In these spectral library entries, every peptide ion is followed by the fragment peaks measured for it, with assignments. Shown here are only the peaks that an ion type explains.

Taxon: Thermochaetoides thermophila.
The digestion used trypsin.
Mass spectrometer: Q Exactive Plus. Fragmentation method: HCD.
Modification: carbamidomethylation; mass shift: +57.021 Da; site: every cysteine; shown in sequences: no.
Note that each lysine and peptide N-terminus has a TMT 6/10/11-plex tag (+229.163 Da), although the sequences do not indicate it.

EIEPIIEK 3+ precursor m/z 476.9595
230.17 (456) <cleaved tag>
331.22 (201) <a1>
376.27 (999) <y1>
472.30 (166) <b2>
487.31 (130) <y2-H2O>
505.32 (483) <y2>
601.34 (781) <b3>
618.40 (429) <y3>
698.39 (172) <b4>
783.48 (110) <a5>
811.48 (313) <b5>
Probability: 0.99

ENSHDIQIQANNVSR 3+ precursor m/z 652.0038
110.07 (163) <imm H>
175.12 (98) <y1>
230.17 (233) <cleaved tag>
349.18 (118) <b4 2+>
406.69 (999) <b5 2+>
463.23 (206) <b6 2+>
527.26 (310) <b7 2+>
560.29 (122) <b3>
589.30 (63) <y5>
660.34 (222) <y6>
683.36 (61) <b10 2+>
740.36 (66) <b11 2+>
771.38 (79) <y7-NH3>
788.40 (380) <y7>
812.37 (176) <b5>
901.48 (306) <y8>
925.45 (80) <b6>
1012.52 (109) <y9-NH3>
1029.54 (228) <y9>
1142.62 (67) <y10>
Probability: 0.99

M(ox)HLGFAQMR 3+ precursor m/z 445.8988
110.07 (184) <imm H>
120.08 (219) <imm F>
175.12 (168) <y1>
230.17 (304) <cleaved tag>
257.64 (125) <b2 2+>
377.20 (137) <b1>
434.22 (101) <y3>
450.26 (525) <b2-CH4SO>
486.27 (122) <a2>
505.25 (293) <y4>
514.26 (411) <b2>
652.32 (251) <y5>
709.34 (999) <y6>
822.43 (135) <y7>
Probability: 0.99

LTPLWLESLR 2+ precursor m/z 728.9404
159.09 (243) <imm W>
175.12 (471) <y1>
230.17 (859) <cleaved tag>
315.26 (387) <a1>
343.25 (708) <b1>
358.21 (100) <y3-NH3>
375.23 (333) <y3>
416.31 (126) <a2>
444.30 (702) <b2>
654.44 (437) <b4>
719.93 (215) <precursor-H2O 2+>
720.44 (232) <precursor-H2O 2+ iso1>
803.44 (150) <y6>
812.52 (127) <a5>
840.52 (460) <b5>
953.60 (166) <b6>
1013.58 (999) <y8>
1082.64 (261) <b7>
1114.62 (550) <y9>
1169.68 (117) <b8>
Probability: 0.99